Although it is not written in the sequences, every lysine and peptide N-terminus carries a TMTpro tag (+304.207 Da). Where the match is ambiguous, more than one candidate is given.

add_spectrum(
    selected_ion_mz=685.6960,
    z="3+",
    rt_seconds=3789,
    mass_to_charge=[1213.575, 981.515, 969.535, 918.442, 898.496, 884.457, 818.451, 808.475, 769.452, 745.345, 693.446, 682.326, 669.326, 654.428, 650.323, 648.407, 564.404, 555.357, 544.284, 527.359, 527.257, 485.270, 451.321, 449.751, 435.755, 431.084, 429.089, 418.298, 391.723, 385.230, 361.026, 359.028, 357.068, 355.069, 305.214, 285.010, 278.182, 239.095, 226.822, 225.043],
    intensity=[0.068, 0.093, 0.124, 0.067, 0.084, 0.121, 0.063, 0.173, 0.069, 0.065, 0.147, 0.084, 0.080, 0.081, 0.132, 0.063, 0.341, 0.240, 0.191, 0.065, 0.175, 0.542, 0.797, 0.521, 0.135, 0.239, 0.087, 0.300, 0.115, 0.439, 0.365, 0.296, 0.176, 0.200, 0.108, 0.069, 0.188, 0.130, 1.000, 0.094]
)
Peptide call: LHVDEAMM[Oxidation]DEIK
P(correct): 65%
Other candidates: LHVDEAM[Oxidation]MDEIK (confidence 35%)
Same sequence; the site is what is uncertain.
Observed mass: 2054.066 Da
Peak identities for the first candidate: 278.182 b2++; 305.214 cleaved tag; 385.230 b4++; 418.298 b1; 449.751 b5++; 451.321 y1; 485.270 b6++; 527.359 a2; 555.357 b2; 564.404 y2; 654.428 b3; 693.446 y3; 769.452 b4; 808.475 y4; 898.496 b5; 969.535 b6

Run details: The proteins had been digested by trypsin. Data were collected on Orbitrap Fusion Lumos.